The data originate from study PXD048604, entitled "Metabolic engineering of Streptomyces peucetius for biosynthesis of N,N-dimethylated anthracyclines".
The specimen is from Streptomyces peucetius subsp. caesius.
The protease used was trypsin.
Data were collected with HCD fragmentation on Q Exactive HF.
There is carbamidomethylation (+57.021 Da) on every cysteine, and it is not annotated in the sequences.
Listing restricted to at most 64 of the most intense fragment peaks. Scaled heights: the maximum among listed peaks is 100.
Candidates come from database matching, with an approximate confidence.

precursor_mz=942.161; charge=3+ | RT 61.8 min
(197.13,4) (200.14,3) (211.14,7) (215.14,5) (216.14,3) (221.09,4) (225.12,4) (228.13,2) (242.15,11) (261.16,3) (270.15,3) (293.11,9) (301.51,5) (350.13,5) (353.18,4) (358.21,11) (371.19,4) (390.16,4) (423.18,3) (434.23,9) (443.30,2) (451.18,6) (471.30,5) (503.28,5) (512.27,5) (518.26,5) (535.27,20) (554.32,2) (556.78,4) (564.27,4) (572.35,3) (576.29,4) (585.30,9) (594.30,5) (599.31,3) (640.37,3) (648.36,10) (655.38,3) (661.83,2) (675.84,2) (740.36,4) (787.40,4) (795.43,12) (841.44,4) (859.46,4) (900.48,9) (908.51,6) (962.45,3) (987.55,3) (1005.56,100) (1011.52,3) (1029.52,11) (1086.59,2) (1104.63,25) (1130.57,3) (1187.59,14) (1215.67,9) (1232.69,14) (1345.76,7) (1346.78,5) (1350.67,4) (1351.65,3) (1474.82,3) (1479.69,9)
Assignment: STGGSKPATLETGYEIQVPLFITTGEK
P(correct): 0.99
Mods: none
Formula: C126H202N30O43
Monoisotopic mass: 2823.4542 Da
Matched intensity: 88%
Cleavages seen: 17 of 26
Protein: Elongation factor P (efp, A0ABY6I264)
Protein positions: 146-172
Neutral mass: 2823.461 Da
Residues whose order the peaks leave open: S1-S5, P7-T9, T24-K27
Matched peaks: 197.13: internal VP; 200.14: internal QV-CO; 211.14: internal PL; 215.14: internal TL; 216.14: internal SK; 221.09: internal GY; 228.13: internal QV; 242.15: internal IQ; 261.16: internal LF; 270.15: internal PAT; 293.11: internal YE; 350.13: internal GYE; 353.18: internal EIQ-H2O; 358.21: internal PLF; 371.19: internal EIQ; 390.16: b(5); 434.23: y(4); 451.18: internal ETGY; 471.30: internal PLFI; 503.28: y(9)^2+; 512.27: internal PATLE; 518.26: b(6); 535.27: y(5); 556.78: b(12)-H2O^2+; 572.35: internal PLFIT; 585.30: b(13)-H2O^2+; 594.30: b(13)^2+; 648.36: y(6); 675.84: b(14)^2+; 740.36: b(15)^2+; 787.40: b(9); 795.43: y(7); 900.48: b(10); 908.51: y(8); 987.55: y(9)-H2O; 1005.56: y(9); 1011.52: b(11)-H2O; 1029.52: b(11); 1104.63: y(10); 1130.57: b(12); 1187.59: b(13); 1215.67: y(11)-NH3; 1232.69: y(11); 1345.76: y(12); 1350.67: b(14); 1474.82: y(13); 1479.69: b(15)